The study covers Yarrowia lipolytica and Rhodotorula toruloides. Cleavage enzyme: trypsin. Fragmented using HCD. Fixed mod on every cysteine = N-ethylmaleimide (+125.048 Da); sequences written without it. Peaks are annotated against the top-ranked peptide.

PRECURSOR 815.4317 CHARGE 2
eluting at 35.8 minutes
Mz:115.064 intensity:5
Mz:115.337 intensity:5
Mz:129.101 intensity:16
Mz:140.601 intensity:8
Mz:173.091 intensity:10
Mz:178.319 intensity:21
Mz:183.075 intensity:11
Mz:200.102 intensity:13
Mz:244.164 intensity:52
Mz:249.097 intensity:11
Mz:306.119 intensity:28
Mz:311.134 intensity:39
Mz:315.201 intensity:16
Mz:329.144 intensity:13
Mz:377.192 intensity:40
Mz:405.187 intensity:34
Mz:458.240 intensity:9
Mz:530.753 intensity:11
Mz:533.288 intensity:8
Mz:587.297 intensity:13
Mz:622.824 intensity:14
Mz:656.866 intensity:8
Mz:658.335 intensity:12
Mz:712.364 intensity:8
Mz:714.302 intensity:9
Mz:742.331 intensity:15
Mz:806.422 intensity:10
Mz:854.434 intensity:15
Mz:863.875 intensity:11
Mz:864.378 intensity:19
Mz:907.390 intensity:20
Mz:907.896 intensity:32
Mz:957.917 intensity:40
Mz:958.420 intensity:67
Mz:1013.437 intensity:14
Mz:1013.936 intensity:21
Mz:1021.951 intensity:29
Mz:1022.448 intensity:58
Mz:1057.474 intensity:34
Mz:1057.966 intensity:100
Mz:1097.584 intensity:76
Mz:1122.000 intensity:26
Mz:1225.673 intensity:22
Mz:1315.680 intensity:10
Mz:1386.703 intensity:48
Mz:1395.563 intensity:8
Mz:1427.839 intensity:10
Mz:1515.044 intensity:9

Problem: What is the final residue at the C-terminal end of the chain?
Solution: Lysine [K].

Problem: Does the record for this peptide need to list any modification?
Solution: Yes, report cyclisation to pyroglutamate on the N-terminus.

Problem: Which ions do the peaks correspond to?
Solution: 1097.584 = y11, 244.164 = y2, 1386.703 = b14, 377.192 = a4, 405.187 = b4, 306.119 = b3, 1225.673 = y12, 315.201 = y3, 129.101 = y1-H2O, 622.824 = b12++, 587.297 = b11++, 658.335 = b13++, 249.097 = b2, 530.753 = b10++, 1315.680 = b13, 806.422 = precursor-H2O++, 533.288 = b5

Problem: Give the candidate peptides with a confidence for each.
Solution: (-17.03)-QHGVKPTAEELAAAPK
Reliability: 0.99

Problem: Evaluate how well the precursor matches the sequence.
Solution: From the calculated m/z, 815.4334, an error of -2.1 ppm follows.

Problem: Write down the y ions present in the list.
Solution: y2, y3, y11 and y12.

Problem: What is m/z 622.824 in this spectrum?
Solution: The ion observed at m/z 622.824 is b12++. It represents the first 12 residues (QHGVKPTAEELA), charge 2+.